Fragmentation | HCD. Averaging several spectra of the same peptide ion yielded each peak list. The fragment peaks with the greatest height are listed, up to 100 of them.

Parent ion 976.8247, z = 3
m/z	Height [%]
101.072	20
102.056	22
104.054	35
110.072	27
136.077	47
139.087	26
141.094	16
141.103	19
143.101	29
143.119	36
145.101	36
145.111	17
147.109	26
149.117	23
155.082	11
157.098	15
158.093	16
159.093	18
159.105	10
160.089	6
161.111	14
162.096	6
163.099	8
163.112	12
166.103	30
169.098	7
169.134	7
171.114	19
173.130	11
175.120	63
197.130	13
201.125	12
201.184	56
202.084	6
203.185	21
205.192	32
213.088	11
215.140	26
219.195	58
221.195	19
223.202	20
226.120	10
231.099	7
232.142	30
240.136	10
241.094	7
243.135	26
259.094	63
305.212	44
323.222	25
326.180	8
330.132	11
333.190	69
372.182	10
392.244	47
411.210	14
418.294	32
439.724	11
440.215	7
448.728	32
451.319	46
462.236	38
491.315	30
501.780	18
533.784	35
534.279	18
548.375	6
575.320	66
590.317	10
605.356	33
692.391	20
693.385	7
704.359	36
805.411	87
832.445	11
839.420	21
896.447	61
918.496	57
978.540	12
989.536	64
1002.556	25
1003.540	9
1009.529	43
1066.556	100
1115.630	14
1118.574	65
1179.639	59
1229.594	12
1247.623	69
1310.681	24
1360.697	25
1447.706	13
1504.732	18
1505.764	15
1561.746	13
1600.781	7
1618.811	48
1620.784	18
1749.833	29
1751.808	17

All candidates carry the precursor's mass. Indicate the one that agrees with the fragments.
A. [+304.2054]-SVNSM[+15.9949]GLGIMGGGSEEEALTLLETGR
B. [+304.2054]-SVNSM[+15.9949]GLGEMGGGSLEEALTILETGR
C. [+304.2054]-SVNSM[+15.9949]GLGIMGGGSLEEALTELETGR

C, i.e. [+304.2054]-SVNSM[+15.9949]GLGIMGGGSLEEALTELETGR. The number of matched b and y ions is 21 for A, 13 for B and 27 for C.

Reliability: 99%
Peak annotations: 175.120 is y1 +R, 232.142 is y2 +G, 333.190 is y3 +T, 462.236 is y4 +E, 575.320 is y5 +L, 704.359 is y6 +E, 805.411 is y7 +T, 918.496 is y8 +L, 989.536 is y9 +A, 1118.574 is y10 +E, 1247.623 is y11 +E, 1360.697 is y12 +L, 1447.706 is y13 +S, 1504.732 is y14 +G, 1561.746 is y15 +G, 1618.811 is y16 +G, 1749.833 is y17 +M, 392.244 is b1 +[+304.2054]-S, 491.315 is b2 +V, 605.356 is b3 +N, 692.391 is b4 +S, 839.420 is b5 +M[+15.9949], 896.447 is b6 +G, 1009.529 is b7 +L, 1066.556 is b8 +G, 1179.639 is b9 +I, 1310.681 is b10 +M, 158.093 is y1-17, 1229.594 is y11-18, 1600.781 is y16-18, 832.445 is b6-64, 1002.556 is b8-64, 1115.630 is b9-64, 143.119 is int. GL-28, 171.114 is int. GL, 173.130 is int. SL-28, 197.130 is int. LT-18, 201.125 is int. SL, 202.084 is int. NS, 213.088 is int. TE-18, 215.140 is int. LT, 231.099 is int. TE, 243.135 is int. LE, 259.094 is int. EE, 330.132 is int. EEA, 372.182 is int. LEE, 102.056 is immonium E, 104.054 is immonium M, 305.212 is intact tag, 693.385 is b4 iso1